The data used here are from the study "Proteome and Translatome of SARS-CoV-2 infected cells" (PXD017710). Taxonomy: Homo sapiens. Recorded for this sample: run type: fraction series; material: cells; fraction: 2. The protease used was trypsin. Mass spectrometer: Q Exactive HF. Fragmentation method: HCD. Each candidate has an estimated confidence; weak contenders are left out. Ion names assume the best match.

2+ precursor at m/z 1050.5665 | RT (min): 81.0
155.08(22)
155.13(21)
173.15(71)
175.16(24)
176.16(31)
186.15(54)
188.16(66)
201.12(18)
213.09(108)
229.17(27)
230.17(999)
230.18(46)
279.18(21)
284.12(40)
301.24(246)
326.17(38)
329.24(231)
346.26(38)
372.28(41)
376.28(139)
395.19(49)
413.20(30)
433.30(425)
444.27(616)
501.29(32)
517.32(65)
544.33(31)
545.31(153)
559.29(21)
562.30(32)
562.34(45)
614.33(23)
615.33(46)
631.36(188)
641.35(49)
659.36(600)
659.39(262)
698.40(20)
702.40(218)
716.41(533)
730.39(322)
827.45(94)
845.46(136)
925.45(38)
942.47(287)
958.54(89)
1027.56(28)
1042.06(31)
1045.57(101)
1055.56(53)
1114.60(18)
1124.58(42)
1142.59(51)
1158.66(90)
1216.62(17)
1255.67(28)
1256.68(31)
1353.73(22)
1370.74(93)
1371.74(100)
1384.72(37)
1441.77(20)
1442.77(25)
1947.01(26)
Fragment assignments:
376.28 y1
433.30 y2
562.34 y3
659.39 y4
716.41 y5
845.46 y6
958.54 y7
1045.57 y8
1158.66 y9
1370.74 y11
1441.77 y12
329.24 b1
444.27 b2
545.31 b3
659.36 b4
730.39 b5
827.45 b6
942.47 b7
1055.56 b8
1142.59 b9
1255.67 b10
1384.72 b11
544.33 y3-H2O
698.40 y5-H2O
1027.56 y8-H2O
641.35 b4-H2O
925.45 b7-NH3
1124.58 b9-H2O
301.24 a1
517.32 a3
631.36 a4
702.40 a5
1114.60 a9
1042.06 parent-NH3++
155.08 int. GP
201.12 int. LS
213.09 int. PD
284.12 int. APD
326.17 int. PDL
413.20 int. PDLS
230.17 whole tag
1256.68 b10 13C
1371.74 y11 13C
1442.77 y12 13C
Proposed peptides:
1. (tmt)-VDTNAPDLSLEGPEGK(tmt) 99%
Chemical formula: C85[13C]8H152N20[15N]2O32; Monoisotopic mass: 2099.1152 Da; Backbone bonds with an ion: 15 of 15; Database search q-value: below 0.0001; Measured neutral mass: 2099.118 Da